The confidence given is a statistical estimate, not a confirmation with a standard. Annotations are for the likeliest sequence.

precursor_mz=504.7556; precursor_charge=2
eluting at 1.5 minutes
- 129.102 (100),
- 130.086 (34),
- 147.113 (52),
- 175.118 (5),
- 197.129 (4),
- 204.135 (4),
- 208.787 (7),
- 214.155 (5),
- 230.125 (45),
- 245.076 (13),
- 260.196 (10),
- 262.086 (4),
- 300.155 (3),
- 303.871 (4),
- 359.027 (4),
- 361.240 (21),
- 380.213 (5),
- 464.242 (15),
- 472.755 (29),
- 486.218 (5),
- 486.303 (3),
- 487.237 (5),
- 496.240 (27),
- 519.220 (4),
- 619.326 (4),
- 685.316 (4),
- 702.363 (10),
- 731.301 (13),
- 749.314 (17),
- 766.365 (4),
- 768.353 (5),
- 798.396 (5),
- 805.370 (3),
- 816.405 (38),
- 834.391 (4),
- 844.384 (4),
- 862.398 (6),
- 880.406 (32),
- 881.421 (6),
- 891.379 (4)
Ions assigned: 147.11 y1; 260.20 y2; 361.24 y3; 619.33 y5; 766.37 y6; 880.41 y7; 519.22 b4; 749.31 b6; 862.40 b7; 129.10 y1-H2O; 130.09 y1-NH3; 702.36 y6-CH4SO; 816.41 y7-CH4SO; 685.32 b6-CH4SO; 731.30 b6-H2O; 798.40 b7-CH4SO; 844.38 b7-H2O; 472.76 precursor-CH4SO²⁺; 496.24 precursor-NH3²⁺; 262.09 internal-NM[Oxidation]
Sequence: KNM[Oxidation]EQ[Deamidated]TIK [confident, 98%]
Mods: oxidation on M3 and deamidation on Q5 | Chemical formula: C41H73N11O16S | Precursor mass error: +0.9 ppm | Share of listed intensity explained: 74% | Bond coverage: 7 of 7 | Observed mass: 1007.497 Da | Stretches of unproven order: none

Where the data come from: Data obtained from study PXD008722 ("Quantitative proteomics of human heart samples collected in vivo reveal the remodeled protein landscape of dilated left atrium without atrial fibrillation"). The sample material stems from Homo sapiens. Experimental condition: material: right atrium biopsy; clinical group: mitral valve regurgitation; fraction: 8. Enzymatic digestion was performed using trypsin. MS instrument: Q Exactive | fragmentation: HCD.